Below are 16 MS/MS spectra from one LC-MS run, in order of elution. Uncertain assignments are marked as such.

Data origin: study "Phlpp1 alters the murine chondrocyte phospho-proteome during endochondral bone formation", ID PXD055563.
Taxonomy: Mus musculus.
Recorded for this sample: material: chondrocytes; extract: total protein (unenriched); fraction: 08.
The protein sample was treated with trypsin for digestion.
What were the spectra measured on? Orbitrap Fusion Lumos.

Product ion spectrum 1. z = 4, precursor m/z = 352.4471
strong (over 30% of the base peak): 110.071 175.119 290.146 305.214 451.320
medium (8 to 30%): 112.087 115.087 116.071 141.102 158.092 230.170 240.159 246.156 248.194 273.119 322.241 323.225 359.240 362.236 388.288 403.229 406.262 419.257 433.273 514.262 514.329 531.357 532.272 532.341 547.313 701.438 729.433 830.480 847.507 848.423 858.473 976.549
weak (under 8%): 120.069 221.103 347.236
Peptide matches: {"(+304.21)-RREEEIDR": "95%"}
Explained intensity: 41%
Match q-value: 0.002
Precursor neutral mass: 1405.759 Da
Assigned peaks:
  175.12 y1
  305.21 whole tag
  290.15 y2
  158.09 y1-NH3
  403.23 y3
  273.12 y2-NH3
  112.09 R-NH3 immonium
  514.26 y4-H2O
  532.27 y4
  729.43 b3-NH3
  858.47 b4-NH3

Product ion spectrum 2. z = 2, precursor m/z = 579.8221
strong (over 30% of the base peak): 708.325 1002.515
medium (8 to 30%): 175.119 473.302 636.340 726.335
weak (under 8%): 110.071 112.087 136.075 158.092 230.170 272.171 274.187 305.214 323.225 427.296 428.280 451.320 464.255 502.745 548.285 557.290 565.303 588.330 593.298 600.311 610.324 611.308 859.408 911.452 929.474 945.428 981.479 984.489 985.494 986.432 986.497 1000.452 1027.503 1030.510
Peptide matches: unidentified
Precursor neutral mass: 1157.630 Da

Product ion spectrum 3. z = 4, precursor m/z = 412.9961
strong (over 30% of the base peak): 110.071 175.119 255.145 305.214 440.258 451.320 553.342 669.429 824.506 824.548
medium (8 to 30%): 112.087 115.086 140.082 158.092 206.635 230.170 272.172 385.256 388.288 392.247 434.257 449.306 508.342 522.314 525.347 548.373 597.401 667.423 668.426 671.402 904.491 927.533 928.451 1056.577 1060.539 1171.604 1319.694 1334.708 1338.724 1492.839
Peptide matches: {"(+304.21)-ERPEREPK(+304.21)": "65%"}
Precursor neutral mass: 1647.955 Da
Assigned peaks:
  451.32 y1
  305.21 whole tag
  434.26 b1
  548.37 y2
  112.09 R-NH3 immonium

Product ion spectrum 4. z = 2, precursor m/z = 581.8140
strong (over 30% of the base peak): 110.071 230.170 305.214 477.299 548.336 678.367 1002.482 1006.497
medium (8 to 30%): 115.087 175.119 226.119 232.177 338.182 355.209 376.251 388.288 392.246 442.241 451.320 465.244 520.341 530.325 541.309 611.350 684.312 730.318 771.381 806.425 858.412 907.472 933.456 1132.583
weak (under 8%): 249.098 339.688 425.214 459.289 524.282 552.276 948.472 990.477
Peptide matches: no reliable match
Precursor neutral mass: 1161.613 Da

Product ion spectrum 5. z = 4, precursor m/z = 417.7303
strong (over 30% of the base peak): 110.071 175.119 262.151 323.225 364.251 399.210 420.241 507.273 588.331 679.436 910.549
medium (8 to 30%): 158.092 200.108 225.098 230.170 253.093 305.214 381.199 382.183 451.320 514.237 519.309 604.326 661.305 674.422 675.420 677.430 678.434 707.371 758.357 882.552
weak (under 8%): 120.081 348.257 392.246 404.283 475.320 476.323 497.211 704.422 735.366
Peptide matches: none found
Precursor neutral mass: 1666.892 Da

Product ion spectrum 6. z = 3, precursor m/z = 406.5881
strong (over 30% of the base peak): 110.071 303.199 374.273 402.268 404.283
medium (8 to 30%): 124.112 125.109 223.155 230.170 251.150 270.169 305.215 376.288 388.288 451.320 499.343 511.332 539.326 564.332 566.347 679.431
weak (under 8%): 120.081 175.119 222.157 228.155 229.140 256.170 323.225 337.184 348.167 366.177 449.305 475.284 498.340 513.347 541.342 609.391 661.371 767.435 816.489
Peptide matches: no confident match
Precursor neutral mass: 1216.742 Da

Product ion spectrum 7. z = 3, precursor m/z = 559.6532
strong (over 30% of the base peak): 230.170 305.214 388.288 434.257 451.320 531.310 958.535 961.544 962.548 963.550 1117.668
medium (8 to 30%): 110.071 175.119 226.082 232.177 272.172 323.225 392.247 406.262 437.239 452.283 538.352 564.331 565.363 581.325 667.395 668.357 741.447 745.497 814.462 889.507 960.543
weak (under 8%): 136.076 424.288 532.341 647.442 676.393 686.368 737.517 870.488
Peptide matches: {"(+304.21)-EPPLENQNK(+304.21)": "95%"}
Explained intensity: 40%
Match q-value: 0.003
Precursor neutral mass: 1675.938 Da
Assigned peaks:
  434.26 b1
  451.32 y1
  531.31 b2
  305.21 whole tag
  565.36 y2
  741.45 b4
  406.26 a1
  437.24 internal-PPLE
  870.49 b5
  676.39 y3-NH3

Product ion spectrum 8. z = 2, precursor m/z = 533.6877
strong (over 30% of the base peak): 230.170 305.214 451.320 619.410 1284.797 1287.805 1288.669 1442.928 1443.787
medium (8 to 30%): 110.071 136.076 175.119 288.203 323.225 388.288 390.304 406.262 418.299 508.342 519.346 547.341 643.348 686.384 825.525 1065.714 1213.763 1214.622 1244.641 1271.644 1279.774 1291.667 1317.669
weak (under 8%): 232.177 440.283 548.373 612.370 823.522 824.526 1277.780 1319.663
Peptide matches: no peptide assigned
Precursor neutral mass: 1065.361 Da

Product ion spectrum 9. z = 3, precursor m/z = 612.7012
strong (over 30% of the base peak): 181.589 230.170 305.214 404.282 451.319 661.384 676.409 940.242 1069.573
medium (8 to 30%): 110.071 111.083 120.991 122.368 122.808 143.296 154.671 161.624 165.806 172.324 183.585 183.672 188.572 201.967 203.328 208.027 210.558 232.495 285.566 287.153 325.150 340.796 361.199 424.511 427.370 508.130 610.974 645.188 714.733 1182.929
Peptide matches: not identified
Precursor neutral mass: 1835.082 Da

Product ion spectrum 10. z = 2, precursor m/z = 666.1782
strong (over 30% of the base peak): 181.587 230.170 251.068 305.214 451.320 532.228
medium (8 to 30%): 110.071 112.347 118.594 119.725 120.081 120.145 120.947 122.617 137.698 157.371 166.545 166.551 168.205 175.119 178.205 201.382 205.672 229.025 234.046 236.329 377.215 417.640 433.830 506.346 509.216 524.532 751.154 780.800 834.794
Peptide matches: none found
Precursor neutral mass: 1330.342 Da

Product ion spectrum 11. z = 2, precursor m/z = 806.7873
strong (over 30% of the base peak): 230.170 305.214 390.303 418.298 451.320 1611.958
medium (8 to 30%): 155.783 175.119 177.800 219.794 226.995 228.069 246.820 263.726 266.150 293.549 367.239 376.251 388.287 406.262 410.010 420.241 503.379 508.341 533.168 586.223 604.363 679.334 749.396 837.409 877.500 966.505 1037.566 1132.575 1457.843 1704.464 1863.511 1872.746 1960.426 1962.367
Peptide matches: no reliable match
Precursor neutral mass: 1611.560 Da

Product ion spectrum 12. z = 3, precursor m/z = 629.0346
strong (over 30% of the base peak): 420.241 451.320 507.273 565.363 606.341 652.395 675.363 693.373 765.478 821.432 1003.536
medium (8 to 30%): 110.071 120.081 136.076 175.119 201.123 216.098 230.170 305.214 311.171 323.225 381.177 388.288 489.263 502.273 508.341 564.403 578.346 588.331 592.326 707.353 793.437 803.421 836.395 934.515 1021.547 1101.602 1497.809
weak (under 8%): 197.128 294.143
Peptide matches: unassigned
Precursor neutral mass: 1884.082 Da

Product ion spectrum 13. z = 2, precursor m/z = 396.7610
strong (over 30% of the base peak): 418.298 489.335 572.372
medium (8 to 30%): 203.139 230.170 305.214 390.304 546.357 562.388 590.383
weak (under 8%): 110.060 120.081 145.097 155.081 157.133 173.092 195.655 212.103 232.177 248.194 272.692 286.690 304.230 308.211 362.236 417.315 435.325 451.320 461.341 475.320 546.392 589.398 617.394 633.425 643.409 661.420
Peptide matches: unassigned
Precursor neutral mass: 791.507 Da

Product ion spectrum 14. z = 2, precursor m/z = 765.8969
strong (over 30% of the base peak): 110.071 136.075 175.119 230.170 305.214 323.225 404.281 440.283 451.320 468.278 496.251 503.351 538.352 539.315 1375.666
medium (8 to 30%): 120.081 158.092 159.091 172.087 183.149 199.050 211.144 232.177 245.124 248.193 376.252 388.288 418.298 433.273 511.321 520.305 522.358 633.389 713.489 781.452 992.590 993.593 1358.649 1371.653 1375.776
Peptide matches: {"(+304.21)-QSIWTDFSSR": "75%"}
Precursor neutral mass: 1529.779 Da
Assigned peaks:
  496.25 y4
  305.21 whole tag
  175.12 y1
  120.08 F immonium
  633.39 b3
  159.09 W immonium
  433.27 b1
  158.09 y1-NH3
  245.12 y2-NH3
  520.31 b2

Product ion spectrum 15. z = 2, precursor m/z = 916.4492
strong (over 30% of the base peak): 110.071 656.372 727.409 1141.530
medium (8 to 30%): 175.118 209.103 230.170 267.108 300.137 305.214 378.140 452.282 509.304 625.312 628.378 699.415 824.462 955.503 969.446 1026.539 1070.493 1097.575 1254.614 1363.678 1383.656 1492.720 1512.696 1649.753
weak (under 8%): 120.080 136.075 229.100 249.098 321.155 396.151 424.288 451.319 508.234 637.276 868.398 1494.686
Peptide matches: none found
Precursor neutral mass: 1830.884 Da

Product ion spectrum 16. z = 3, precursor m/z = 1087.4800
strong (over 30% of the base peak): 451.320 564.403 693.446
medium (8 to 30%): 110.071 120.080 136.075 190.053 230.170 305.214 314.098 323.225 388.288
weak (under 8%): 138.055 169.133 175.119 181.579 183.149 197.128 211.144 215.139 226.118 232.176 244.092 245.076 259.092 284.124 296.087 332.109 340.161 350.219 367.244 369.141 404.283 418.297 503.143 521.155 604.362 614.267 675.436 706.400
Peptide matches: none found
Precursor neutral mass: 3259.418 Da